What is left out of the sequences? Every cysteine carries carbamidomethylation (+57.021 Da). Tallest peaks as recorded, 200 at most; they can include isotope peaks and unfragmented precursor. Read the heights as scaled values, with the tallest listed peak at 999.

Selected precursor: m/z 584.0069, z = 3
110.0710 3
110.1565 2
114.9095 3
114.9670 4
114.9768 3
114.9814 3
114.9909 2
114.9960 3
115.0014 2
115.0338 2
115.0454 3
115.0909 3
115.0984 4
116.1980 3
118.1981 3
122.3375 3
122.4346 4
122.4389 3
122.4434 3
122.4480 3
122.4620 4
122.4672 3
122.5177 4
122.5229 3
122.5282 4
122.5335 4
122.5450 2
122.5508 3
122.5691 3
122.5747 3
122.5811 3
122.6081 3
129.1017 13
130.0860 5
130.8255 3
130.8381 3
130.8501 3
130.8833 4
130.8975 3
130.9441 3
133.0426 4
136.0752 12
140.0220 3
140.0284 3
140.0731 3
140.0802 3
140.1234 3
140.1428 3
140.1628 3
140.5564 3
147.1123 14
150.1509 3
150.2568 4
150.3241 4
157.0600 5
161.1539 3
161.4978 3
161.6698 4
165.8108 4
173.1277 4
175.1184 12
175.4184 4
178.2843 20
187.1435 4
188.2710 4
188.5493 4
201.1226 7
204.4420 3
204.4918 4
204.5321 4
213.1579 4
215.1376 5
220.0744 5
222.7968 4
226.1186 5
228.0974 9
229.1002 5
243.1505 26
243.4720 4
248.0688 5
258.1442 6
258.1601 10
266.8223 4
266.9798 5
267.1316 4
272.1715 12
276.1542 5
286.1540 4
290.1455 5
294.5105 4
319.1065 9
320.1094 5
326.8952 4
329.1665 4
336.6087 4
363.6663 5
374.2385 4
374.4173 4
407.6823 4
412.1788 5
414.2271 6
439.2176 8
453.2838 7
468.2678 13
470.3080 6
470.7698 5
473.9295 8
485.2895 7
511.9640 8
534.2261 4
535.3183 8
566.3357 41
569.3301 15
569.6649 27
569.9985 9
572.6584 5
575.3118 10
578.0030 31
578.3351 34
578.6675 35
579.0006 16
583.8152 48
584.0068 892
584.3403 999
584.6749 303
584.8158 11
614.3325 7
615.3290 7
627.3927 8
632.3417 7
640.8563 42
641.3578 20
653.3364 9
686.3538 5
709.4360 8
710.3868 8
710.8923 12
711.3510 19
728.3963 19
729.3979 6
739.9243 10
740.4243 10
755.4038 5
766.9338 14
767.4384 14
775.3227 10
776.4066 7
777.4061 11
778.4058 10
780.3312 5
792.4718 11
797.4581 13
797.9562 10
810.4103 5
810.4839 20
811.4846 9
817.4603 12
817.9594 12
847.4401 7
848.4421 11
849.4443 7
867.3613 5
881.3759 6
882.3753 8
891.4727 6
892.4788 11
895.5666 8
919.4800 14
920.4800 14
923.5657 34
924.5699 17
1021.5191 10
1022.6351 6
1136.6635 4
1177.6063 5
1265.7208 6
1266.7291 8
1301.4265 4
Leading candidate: VTIRPAATLVNEGRPR (0.99)
Modifications: none
Theoretical neutral mass: 1749.0009 Da
Error: -1.2 ppm
Matched intensity: 76%
Backbone bonds with an ion: 10 of 15
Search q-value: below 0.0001
Protein match: Protein mono-ADP-ribosyltransferase PARP14 (PARP14, Q460N5)
Location: 364-379
Organism: Homo sapiens
Precursor neutral mass: 1748.999 Da
Residues the ladder does not order: V1-T2, I3-R4, P5-A7, G13-R14
Identified fragments:
a2: 173.1277
y1: 175.1184
b2: 201.1226
y4^2: 243.1505
y2: 272.1715
y7^2: 414.2271
b4-NH3: 453.2838
y4-NH3: 468.2678
b4: 470.3080
y8^2: 470.7698
y4: 485.2895
precursor-H2O^3: 578.0030
precursor-H2O^3+i: 578.3351
precursor-H2O^3+2i: 578.6675
precursor-H2O^3+3i: 579.0006
precursor^3: 584.0068
precursor^3+i: 584.3403
precursor^3+2i: 584.6749
y5: 614.3325
y12-NH3^2: 632.3417
y12^2: 640.8563
y12^2+i: 641.3578
b7: 709.4360
y13-NH3^2: 710.3868
y13-NH3^2+i: 710.8923
y6-NH3: 711.3510
b14^2: 739.9243
b14^2+i: 740.4243
y14-NH3^2: 766.9338
y14-NH3^2+i: 767.4384
b8-H2O: 792.4718
b8: 810.4839
b8+i: 811.4846
y15-NH3^2: 817.4603
y15-NH3^2+i: 817.9594
a9: 895.5666
b9: 923.5657
b9+i: 924.5699
b10: 1022.6351
b12: 1265.7208
b12+i: 1266.7291

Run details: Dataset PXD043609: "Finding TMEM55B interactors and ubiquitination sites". Material from Homo sapiens was analysed. Conditions of this sample: strain: U2OS; material: cells; genotype: overexpression of TMEM55B-GFP; extract: GFP immunoprecipitation, gel bands. Digestion enzyme: trypsin. Instrument = Orbitrap Fusion Lumos; fragmentation = HCD.